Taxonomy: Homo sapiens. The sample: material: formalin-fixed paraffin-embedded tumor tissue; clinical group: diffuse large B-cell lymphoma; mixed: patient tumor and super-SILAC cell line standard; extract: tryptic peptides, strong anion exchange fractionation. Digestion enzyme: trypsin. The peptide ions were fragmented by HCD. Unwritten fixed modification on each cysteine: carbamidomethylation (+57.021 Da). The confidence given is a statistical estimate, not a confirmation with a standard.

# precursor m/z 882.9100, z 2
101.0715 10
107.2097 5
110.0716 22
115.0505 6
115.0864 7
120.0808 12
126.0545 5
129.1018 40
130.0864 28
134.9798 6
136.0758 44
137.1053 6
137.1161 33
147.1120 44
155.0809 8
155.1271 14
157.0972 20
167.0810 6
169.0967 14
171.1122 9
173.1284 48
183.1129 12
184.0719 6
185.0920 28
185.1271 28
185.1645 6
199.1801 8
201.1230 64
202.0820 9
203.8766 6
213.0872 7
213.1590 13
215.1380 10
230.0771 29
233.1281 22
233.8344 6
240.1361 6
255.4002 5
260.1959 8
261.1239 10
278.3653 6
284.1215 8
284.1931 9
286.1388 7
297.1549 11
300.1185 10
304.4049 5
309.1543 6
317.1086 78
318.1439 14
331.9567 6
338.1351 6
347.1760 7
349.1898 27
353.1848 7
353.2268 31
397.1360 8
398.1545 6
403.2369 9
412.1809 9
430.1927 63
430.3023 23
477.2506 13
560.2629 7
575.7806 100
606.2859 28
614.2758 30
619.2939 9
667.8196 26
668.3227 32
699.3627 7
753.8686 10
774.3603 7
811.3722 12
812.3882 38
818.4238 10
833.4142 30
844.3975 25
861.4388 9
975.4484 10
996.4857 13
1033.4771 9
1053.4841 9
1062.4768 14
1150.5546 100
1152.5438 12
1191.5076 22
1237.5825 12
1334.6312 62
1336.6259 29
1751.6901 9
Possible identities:
1. ISNDPSPGYNIEQMAK as its M+1 isotope 90%
Modified residues: none
Chemical formula: C75H118N20O27S
Calculated mass: 1762.8196 Da
Source protein: tRNA N6-adenosine threonylcarbamoyltransferase (OSGEP, Q9NPF4)
Protein's organism: Homo sapiens
Measured neutral mass: 1763.805 Da (M+1 peak)
Order not shown by the fragments: I1-S2, N3-D4, N10-I11, M14-A15
Marked peaks: 101.0715 immonium Q; 129.1018 y(1)-H2O; 130.0864 y(1)-NH3; 136.0758 immonium Y; 147.1120 y(1); 155.0809 PG internal; 157.0972 PS-CO internal; 167.0810 PS-H2O internal; 173.1284 a(2); 183.1129 b(2)-H2O; 184.0719 SN-H2O internal; 185.0920 PS internal; 201.1230 b(2); 202.0820 SN internal; 213.0872 DP internal; 230.0771 ND internal; 297.1549 b(3)-H2O; 300.1185 DPS internal; 317.1086 SND internal; 318.1439 PGY internal; 349.1898 y(3); 412.1809 b(4)-H2O; 430.1927 b(4); 477.2506 y(4); 575.7806 y(10)^2; 606.2859 y(5); 614.2758 b(6); 619.2939 y(11)^2; 667.8196 y(12)^2; 668.3227 y(12)^2 M+1; 833.4142 y(7); 996.4857 y(8); 1053.4841 y(9); 1150.5546 y(10); 1237.5825 y(11); 1334.6312 y(12)